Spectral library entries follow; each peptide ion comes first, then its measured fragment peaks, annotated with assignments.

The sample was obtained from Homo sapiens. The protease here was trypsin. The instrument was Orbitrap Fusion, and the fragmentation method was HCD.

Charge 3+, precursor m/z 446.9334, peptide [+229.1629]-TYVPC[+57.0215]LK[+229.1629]
120.0803 7
133.0427 5 imm(C(cam))
136.0748 9 imm(Y)
155.1176 5
167.0811 2
171.0913 3
173.1496 7
175.1557 5
176.1594 7
183.1120 10
188.1598 4
226.2526 3
226.2832 5
229.1658 2
230.0958 18 int PC[+57.0215]-CO
230.1696 71 intact tag
233.6468 2
240.1330 4
245.1798 2 y2 2+
246.1251 4
248.1807 9
258.0909 12 int PC[+57.0215]
287.1905 5
291.1856 3
293.1927 3
301.2101 2
303.2229 6 a1
313.2066 6
330.2707 3
331.2166 44 b1
331.2637 3
343.2516 3
359.2541 2
372.2154 15
373.7242 7 y4 2+
375.2722 4
376.2747 100 y1
386.2584 3
414.7614 4
422.2587 3
428.7581 12
429.2516 4
433.2934 11
450.2549 6
466.2849 22 a2
474.2369 10
476.2697 9 b2-H2O
489.3594 53 y2
493.2823 5
494.2806 95 b2
527.8065 12
541.8024 8
556.3145 2
565.3536 19 a3
570.3187 3
592.3413 3
593.3477 55 b3
628.3854 2
631.3796 2 y3-H2O
649.3891 37 y3
746.4416 18 y4
759.4223 4
996.5593 2
1083.9645 2
Confidence: 99%

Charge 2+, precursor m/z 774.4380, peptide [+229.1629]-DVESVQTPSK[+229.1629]
173.1494 6
175.1184 28
175.1560 5
186.1535 5
188.1591 7
226.2548 8
226.2854 6
230.1698 94 intact tag
273.2126 11
345.1964 65 b1
375.2005 16
376.2749 29 y1
384.1890 5
403.2345 6
416.2715 15 a2
444.2642 20 b2
457.2981 5
463.3050 6 y2
545.3163 13 a3
560.3600 100 y3
573.3070 42 b3
586.3161 7
586.8168 7
617.3725 5
632.3434 10 a4
642.3325 13 b4-H2O
660.3362 53 b4
661.4136 33 y4
686.8513 5
731.4095 16 a5
741.3953 7 b5-H2O
752.4235 7
759.3991 46 b5
759.8751 13
760.4158 8
765.4083 22
765.9266 13 p-NH3 2+
771.4559 5 y5-H2O
772.4382 10 y5-NH3
776.4470 8
789.4583 18 y5
859.4715 11 a6
887.4670 39 b6
888.4915 16
944.4982 12
960.5192 7 a7
970.5021 7 b7-H2O
975.5659 12 y7
988.5109 28 b7
1104.6063 10 y8
1171.6173 7
1172.6152 12
1173.6547 5
1175.5005 6
1187.4513 5
1190.6221 6
1203.6790 8 y9
1360.6245 7
1363.6272 6
1372.6826 7
1388.6522 6
1389.7036 25
1390.7286 31
1391.7222 31
Confidence: 99%

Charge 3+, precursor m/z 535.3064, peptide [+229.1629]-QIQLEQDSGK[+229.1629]
120.0806 9
136.0756 8
158.0921 9
173.1490 8
175.1186 34
175.1559 6
188.1590 8
197.1281 8
213.6491 8
222.1625 13
226.2763 22
230.1697 75 intact tag
240.0970 10
243.1351 7 int LE
247.1407 6
248.1805 8
300.1880 6
304.1606 76
308.1864 5
330.2332 18 a1
338.0977 8
355.1255 5
358.2277 74 b1
359.2203 11
373.2073 9 y5-H2O 2+
376.2747 49 y1
419.1858 6
433.2953 54 y2
443.3170 9 a2
458.2798 5
471.3122 58 b2
472.3057 21
488.3379 16
498.8170 6
499.3185 23
502.3216 5 y3-H2O
505.3080 15
520.3273 49 y3
571.3713 9 a3
586.3469 14
586.8726 6
599.3707 100 b3
617.3523 5
629.3804 8
635.3553 39 y4
657.3757 18
667.4300 5
712.4520 31 b4
716.4149 6
724.4510 9
726.3984 12
744.4136 15
745.4009 7 y5-H2O
746.3899 17 y5-NH3
747.4100 7
763.4093 11 y5
767.3907 31
840.4940 6
841.4993 14 b5
842.4864 8
857.4288 6
911.5204 5
912.5328 6
915.4529 5
Confidence: 99%